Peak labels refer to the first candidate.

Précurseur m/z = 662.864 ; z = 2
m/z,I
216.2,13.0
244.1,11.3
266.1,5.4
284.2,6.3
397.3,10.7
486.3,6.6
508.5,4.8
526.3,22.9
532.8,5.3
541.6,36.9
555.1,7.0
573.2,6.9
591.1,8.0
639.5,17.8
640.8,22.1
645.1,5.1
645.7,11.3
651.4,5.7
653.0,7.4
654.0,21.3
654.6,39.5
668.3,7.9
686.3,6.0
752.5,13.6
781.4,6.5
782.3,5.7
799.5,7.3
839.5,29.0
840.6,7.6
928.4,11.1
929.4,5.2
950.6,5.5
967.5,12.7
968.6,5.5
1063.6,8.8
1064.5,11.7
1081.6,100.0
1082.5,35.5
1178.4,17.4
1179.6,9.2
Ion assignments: 216.2 a2, 244.1 b2, 266.1 y2-H2O, 284.2 y2, 397.3 y3, 486.3 b4, 508.5 y4-H2O, 526.3 y4, 541.6 y9^2+, 555.1 b5-H2O, 573.2 b5, 591.1 y10^2+, 639.5 y5, 654.0 parent-H2O^2+, 668.3 b6-H2O, 686.3 b6, 752.5 y6, 781.4 b7-H2O, 799.5 b7, 839.5 y7, 840.6 y7 13C, 928.4 b8, 929.4 b8 13C, 950.6 y8-NH3, 967.5 y8, 968.6 y8 13C, 1063.6 y9-H2O, 1064.5 y9-NH3, 1081.6 y9, 1082.5 y9 13C, 1178.4 b10, 1179.6 b10 13C
Assignment: [+57.0215]-SVNQSLLELHK (0.80)
Observed mass: 1323.713 Da

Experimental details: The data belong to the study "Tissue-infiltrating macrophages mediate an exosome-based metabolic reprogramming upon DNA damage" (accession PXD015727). The sample analysed here came from Mus musculus. Sample details: run type: fraction series; material: bone marrow-derived macrophage conditioned medium; medium: serum-free medium; time: 24 hours culture; extract: SDS-PAGE gel slices, in-gel trypsin digest. Protease used: trypsin. MS/MS acquired on LTQ Orbitrap. Fragment tolerance: 0.5 m/z.